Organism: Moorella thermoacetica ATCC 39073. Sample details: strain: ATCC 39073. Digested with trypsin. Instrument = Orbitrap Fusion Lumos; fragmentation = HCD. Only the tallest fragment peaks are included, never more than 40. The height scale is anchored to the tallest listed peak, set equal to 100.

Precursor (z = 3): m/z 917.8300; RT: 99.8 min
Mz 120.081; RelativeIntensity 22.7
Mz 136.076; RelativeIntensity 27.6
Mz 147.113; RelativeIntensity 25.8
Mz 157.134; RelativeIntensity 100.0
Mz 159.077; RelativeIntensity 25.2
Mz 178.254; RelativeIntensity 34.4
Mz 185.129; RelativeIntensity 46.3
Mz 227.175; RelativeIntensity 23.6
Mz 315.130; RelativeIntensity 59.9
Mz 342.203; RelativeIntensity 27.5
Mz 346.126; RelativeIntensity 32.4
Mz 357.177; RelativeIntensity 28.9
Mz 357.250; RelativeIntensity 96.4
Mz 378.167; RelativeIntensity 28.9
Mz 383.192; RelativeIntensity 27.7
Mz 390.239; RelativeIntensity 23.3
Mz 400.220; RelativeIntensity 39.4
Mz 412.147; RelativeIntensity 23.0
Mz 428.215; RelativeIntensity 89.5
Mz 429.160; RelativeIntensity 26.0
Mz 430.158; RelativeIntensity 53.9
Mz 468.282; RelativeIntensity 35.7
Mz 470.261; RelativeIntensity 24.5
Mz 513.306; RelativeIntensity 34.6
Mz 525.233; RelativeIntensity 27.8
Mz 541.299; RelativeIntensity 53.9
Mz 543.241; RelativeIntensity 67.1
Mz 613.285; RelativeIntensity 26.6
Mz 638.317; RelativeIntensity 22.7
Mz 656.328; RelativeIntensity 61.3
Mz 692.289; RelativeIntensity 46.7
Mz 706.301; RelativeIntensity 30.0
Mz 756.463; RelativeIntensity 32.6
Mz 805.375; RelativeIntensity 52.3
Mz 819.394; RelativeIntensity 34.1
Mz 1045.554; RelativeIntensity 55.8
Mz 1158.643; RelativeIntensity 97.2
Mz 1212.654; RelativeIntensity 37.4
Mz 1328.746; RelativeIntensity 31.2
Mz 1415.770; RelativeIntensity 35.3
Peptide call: AITDETILISVM[+15.9949]HVNNEVGTIQPIK [60%]
Precursor neutral mass: 2750.468 Da
Matched peaks: 147.113: y1; 357.250: y3; 756.463: y7; 1212.654: y11; 185.129: b2; 468.282: y4-NH3; 541.299: y10-NH3 2+; 383.192: b4-H2O; 613.285: b6-H2O; 157.134: a2; 346.126: int. TDE; 400.220: int. GTIQ